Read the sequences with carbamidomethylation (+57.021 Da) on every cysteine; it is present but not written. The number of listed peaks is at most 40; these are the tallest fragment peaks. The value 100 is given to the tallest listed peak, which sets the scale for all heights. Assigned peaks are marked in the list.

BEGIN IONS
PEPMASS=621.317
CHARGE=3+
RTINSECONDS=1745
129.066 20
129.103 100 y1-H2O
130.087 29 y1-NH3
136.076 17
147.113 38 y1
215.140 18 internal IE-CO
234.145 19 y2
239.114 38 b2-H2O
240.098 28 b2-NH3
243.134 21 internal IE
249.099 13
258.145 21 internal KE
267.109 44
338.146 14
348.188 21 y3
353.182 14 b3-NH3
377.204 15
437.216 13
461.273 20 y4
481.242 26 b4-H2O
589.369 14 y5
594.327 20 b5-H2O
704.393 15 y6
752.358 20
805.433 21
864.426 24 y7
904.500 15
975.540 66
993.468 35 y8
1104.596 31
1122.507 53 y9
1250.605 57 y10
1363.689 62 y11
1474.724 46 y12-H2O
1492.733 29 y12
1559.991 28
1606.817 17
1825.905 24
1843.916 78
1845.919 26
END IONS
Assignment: QQIELKEECDKLNSK (confidence 0.99)
PTMs: only the fixed ones
Calculated mass: 1860.9251 Da
Explained intensity: 62%
Probable co-eluting peptide: HEAVSVELTEK [z=2] - b2 267.109, b3 338.146, y3 377.204, b4 437.216, b7 752.358, y7 805.433, y8 904.500, y9 975.540

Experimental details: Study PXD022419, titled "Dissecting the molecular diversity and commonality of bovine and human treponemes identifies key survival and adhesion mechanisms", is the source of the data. The protease here was trypsin. MS/MS acquired on Q Exactive.